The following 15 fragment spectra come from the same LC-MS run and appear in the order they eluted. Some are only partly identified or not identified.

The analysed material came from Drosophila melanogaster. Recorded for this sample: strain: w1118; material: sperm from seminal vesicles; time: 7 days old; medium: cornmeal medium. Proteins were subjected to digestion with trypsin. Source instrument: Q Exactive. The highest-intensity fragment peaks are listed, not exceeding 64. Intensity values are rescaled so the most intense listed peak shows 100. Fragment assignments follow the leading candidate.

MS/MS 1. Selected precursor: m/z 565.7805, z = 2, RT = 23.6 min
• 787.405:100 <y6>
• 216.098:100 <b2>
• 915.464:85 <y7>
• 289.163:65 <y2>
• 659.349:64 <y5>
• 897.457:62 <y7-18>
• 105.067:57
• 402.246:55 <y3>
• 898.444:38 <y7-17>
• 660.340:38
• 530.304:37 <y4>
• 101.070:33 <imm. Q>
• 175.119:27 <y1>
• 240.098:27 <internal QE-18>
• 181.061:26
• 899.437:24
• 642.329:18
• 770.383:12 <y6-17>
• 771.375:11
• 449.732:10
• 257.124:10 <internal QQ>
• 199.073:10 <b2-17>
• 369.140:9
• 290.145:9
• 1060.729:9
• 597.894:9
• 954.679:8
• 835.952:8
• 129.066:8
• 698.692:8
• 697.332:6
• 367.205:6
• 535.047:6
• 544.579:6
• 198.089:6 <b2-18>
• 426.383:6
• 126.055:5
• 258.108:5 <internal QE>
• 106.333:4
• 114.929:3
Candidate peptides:
1) SQQQEQINR (prob. 99%)

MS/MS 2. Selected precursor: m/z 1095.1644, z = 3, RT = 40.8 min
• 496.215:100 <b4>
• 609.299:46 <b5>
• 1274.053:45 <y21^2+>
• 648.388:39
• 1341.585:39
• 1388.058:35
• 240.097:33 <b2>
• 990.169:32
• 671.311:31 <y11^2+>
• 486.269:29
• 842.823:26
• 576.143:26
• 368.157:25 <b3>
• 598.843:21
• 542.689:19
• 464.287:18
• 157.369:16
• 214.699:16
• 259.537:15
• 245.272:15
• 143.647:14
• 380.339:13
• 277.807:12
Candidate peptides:
1) [-17.0265]-QQQQLQSEQQQDC[+57.0215]TTKPQTQDC[+57.0215]SQHLK (prob. 60%)

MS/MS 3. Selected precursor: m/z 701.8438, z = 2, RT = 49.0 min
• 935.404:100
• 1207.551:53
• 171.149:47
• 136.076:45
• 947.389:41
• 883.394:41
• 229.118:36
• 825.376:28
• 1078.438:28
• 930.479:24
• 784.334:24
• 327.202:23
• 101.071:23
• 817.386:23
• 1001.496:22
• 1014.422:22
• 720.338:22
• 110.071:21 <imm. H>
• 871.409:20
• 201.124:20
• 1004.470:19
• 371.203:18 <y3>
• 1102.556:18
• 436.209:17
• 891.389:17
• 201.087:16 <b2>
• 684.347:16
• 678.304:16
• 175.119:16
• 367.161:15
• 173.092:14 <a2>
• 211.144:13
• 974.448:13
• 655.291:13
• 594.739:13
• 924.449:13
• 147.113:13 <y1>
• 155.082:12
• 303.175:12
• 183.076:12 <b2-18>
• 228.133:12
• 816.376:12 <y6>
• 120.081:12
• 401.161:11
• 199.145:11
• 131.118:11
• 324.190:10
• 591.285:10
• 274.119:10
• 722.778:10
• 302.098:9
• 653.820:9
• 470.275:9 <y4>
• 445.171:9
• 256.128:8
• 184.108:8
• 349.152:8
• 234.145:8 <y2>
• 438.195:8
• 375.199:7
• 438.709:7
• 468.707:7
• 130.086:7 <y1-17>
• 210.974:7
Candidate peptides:
1) EATTAIC[+57.0215]WVHSK (prob. 90%)

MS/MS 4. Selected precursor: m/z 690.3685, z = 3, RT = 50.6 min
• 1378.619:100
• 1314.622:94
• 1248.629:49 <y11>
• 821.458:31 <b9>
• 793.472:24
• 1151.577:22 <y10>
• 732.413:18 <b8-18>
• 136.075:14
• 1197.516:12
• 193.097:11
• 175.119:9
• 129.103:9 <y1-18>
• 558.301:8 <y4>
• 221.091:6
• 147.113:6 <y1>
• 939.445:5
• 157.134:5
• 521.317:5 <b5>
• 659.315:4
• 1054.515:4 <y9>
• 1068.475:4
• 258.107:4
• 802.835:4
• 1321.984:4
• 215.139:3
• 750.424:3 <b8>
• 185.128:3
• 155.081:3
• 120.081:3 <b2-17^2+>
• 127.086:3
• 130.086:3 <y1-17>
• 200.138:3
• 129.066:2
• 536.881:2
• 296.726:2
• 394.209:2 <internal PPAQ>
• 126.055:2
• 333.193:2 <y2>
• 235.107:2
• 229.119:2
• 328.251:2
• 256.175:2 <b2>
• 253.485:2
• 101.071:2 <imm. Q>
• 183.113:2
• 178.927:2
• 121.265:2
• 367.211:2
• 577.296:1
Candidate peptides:
1) RVPPAAASAPPPAQAEPQWK (prob. 90%)

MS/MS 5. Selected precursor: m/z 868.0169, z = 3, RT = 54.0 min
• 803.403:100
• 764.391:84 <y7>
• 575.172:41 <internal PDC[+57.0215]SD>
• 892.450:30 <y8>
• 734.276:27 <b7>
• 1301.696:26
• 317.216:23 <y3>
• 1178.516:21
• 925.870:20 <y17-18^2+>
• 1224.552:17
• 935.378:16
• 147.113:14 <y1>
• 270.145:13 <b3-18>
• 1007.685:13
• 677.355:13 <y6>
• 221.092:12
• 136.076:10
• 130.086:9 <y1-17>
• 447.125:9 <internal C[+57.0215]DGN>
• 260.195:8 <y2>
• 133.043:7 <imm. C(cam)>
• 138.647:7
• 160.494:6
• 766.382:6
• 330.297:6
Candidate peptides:
1) SSIC[+57.0215]DGNPDC[+57.0215]SDASDEQSC[+57.0215]SLGLK (prob. 90%)

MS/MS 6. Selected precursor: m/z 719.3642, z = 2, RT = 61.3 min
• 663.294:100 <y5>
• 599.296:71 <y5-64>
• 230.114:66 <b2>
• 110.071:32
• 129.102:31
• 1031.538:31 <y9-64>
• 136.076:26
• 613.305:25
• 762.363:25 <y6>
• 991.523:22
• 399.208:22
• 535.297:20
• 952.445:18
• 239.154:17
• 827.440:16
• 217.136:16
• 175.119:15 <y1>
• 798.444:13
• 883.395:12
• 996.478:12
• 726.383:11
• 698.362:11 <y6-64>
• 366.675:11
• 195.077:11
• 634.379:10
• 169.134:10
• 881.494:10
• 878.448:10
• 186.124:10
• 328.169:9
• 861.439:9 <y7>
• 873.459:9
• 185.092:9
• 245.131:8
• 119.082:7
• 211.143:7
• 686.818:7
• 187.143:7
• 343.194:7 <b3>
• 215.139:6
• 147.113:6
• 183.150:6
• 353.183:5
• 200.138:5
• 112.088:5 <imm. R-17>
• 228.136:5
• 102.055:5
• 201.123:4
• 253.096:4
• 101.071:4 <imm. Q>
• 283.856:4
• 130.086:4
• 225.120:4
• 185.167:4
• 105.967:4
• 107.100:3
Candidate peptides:
1) TQLSFVVPPM[+15.9949]M[+15.9949]R (prob. 99%)

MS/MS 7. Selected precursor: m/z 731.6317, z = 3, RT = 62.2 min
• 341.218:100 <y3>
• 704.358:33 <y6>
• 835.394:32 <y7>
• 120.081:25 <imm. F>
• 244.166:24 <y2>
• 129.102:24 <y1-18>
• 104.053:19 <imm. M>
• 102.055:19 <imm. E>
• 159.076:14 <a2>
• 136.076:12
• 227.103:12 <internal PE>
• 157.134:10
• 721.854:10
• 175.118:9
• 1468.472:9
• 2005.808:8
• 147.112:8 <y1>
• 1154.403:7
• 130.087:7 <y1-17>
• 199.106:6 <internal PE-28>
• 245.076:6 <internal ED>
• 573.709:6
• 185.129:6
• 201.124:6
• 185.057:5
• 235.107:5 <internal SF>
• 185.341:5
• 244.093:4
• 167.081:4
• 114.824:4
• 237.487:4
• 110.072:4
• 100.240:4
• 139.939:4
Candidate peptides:
1) DAPEGQEEEDEEMSFEPPK (prob. 90%)

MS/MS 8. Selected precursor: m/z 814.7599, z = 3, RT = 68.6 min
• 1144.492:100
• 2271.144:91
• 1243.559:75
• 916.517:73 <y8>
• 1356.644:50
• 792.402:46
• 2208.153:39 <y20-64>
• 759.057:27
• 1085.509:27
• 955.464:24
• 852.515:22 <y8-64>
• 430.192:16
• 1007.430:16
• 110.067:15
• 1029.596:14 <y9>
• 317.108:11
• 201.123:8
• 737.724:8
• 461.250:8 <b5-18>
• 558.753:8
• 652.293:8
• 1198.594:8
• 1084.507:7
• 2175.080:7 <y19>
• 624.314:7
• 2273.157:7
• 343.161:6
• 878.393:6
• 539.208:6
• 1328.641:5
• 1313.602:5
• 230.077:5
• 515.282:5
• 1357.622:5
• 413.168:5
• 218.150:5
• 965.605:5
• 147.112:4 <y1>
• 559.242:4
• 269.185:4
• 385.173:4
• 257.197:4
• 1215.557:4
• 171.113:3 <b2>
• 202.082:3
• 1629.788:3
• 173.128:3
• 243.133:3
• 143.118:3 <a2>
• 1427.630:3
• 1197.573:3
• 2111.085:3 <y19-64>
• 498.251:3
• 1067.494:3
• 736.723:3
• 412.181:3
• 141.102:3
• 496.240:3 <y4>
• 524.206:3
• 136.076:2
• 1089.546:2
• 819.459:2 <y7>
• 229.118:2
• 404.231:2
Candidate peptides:
1) VAPPNDDIPEEHVIPPLITTM[+15.9949]K (prob. 90%)
Likely interfering peptide: LSNDLEYPAYGWAK, charge 2, m/z 813.89; its peaks: b2 (201.12); y2 (218.15); y3 (404.23); b4 (430.19); y5 (624.31); y7 (792.40); y8 (955.46); y9 (1084.51)

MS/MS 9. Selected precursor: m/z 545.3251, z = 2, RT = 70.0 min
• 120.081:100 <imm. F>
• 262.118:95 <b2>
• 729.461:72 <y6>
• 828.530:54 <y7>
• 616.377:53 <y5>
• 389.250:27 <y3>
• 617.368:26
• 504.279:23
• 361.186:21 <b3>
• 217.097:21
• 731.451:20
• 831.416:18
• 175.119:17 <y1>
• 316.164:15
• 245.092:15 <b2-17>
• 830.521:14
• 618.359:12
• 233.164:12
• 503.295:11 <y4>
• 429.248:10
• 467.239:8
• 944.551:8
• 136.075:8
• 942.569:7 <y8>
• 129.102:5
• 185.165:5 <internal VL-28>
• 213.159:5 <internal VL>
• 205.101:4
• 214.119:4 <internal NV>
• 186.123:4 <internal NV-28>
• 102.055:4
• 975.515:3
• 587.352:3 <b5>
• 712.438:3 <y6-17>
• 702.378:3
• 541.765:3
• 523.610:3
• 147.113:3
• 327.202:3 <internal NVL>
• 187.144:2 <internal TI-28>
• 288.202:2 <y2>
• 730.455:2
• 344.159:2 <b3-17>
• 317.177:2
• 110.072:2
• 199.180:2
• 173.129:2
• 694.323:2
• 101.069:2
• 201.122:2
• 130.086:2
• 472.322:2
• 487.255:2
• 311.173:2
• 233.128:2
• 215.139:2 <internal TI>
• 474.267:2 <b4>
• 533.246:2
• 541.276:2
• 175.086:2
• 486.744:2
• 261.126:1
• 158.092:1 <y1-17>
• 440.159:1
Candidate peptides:
1) FNVLLNTIR (prob. 99%)

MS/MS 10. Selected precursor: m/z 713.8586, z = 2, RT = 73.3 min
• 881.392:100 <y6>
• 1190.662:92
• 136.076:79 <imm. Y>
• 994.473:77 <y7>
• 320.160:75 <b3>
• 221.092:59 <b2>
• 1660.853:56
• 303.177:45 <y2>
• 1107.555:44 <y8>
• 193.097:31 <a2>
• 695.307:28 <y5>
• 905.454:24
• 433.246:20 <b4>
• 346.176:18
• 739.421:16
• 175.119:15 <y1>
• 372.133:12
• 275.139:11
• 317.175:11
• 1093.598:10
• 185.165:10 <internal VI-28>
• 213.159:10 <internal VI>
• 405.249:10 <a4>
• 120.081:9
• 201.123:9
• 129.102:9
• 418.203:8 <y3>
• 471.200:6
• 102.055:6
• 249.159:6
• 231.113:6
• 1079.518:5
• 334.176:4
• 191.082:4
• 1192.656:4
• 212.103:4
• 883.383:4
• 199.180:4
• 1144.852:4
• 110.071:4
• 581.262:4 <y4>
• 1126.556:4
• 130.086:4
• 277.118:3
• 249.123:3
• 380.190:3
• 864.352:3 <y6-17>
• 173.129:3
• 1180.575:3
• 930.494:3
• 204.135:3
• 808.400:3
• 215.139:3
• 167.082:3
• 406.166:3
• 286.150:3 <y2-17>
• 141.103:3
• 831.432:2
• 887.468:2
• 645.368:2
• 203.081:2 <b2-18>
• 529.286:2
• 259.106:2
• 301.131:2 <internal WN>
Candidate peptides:
1) GYVIIWNYDQR (prob. 99%)

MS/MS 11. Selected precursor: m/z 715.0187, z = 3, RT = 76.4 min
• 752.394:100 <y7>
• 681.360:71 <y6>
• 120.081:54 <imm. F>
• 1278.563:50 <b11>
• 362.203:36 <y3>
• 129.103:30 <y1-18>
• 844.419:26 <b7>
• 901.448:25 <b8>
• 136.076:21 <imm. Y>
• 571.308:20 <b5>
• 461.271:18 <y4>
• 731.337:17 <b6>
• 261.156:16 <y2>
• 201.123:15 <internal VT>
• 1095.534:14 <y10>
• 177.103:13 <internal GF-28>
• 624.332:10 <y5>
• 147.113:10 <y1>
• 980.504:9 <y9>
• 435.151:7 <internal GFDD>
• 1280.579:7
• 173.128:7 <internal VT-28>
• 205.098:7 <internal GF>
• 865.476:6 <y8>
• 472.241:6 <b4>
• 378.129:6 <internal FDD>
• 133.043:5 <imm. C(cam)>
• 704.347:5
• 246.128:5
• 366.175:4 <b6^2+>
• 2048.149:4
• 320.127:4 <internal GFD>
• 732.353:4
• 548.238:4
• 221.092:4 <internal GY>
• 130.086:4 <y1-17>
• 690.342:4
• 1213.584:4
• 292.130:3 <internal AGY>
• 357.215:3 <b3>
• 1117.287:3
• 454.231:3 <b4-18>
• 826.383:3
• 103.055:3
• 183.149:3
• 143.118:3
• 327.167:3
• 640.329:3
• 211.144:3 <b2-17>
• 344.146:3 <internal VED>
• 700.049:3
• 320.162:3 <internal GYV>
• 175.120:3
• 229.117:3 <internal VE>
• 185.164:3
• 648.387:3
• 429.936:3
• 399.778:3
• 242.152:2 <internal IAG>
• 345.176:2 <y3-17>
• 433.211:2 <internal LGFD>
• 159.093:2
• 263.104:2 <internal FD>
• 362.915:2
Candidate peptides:
1) KVEDVC[+57.0215]LGFDDIAGYVTNK (prob. 99%)

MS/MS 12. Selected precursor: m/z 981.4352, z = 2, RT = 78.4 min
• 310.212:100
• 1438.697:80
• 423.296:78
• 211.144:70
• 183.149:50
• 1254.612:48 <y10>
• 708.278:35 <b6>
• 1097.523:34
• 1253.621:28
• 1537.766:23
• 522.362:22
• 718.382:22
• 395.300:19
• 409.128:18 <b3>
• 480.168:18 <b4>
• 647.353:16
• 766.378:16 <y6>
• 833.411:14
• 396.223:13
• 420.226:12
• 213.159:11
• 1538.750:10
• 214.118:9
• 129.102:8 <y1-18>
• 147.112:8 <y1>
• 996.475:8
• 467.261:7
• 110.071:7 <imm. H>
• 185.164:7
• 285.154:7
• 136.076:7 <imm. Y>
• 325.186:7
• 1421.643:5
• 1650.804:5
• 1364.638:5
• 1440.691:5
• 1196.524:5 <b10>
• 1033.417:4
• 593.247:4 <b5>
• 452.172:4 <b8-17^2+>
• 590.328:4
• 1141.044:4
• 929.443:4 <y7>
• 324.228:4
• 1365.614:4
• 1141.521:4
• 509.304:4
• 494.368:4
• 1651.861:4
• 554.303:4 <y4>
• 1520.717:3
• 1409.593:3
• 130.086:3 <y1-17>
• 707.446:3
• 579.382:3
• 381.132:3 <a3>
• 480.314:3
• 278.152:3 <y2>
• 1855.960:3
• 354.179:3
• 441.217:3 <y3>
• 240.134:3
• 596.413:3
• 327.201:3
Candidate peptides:
1) [-17.0265]-QC[+57.0215]HALDPDLYPDLYMK (prob. 90%)

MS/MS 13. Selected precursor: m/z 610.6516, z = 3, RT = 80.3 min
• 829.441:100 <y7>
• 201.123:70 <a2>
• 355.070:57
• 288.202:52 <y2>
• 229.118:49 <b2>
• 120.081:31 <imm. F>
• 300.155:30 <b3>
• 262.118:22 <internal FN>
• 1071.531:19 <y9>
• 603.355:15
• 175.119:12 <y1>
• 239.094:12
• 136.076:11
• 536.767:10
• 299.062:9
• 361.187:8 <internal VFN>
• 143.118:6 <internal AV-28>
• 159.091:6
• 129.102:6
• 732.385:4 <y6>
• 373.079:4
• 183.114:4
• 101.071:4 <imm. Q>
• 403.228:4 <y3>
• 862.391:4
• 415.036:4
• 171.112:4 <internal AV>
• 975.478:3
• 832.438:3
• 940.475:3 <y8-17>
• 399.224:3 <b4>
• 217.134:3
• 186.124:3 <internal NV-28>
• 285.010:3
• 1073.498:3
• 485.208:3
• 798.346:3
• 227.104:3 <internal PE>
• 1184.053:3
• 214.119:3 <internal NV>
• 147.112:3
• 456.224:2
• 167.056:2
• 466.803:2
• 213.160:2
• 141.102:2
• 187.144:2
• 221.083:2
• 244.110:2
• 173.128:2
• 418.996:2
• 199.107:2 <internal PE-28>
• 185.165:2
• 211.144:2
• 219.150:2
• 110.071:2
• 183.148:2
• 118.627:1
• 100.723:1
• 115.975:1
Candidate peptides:
1) DLAVFNVNQPESIDLR (prob. 99%)

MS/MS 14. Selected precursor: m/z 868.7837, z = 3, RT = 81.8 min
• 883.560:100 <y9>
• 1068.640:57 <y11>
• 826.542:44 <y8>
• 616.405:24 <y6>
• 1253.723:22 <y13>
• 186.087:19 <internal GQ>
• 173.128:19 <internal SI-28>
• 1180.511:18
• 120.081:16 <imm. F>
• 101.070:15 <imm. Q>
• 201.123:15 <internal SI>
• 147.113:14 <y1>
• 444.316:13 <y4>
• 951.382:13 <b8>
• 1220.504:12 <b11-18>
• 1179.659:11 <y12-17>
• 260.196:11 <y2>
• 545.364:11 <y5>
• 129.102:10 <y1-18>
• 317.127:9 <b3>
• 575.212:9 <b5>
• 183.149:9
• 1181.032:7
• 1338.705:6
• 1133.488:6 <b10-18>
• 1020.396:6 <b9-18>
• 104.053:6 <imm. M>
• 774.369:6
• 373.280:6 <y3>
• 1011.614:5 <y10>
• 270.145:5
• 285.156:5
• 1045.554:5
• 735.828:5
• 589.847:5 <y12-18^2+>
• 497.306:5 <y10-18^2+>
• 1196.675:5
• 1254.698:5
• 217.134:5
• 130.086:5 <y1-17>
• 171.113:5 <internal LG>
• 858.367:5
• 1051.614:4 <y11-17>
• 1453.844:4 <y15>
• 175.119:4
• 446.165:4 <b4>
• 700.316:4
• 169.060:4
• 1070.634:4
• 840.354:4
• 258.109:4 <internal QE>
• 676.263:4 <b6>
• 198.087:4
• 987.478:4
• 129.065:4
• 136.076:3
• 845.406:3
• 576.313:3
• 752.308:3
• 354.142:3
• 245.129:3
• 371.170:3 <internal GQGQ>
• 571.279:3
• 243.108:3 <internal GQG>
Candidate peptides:
1) MGQEETFQSISLGQGQGPIATALIK (prob. 99%)

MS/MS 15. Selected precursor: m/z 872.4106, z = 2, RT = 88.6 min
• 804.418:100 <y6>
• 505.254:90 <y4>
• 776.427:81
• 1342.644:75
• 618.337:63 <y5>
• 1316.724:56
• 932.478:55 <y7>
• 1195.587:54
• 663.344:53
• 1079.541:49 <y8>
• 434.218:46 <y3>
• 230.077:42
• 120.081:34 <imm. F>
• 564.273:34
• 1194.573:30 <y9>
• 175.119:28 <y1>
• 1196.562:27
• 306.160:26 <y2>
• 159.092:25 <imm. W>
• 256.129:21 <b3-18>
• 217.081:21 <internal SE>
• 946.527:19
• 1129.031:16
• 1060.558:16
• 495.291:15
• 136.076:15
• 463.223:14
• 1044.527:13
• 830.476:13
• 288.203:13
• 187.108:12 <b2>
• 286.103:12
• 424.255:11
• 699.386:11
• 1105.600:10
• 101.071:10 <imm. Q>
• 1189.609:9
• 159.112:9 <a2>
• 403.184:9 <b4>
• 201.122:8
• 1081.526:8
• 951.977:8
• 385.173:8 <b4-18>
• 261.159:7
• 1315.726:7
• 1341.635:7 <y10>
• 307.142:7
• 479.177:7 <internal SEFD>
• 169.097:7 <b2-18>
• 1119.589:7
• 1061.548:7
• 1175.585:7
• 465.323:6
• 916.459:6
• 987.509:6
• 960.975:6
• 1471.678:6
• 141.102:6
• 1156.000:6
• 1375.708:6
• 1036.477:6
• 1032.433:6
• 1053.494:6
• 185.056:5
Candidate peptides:
1) VSSEFDFQWLAQMR (prob. 99%)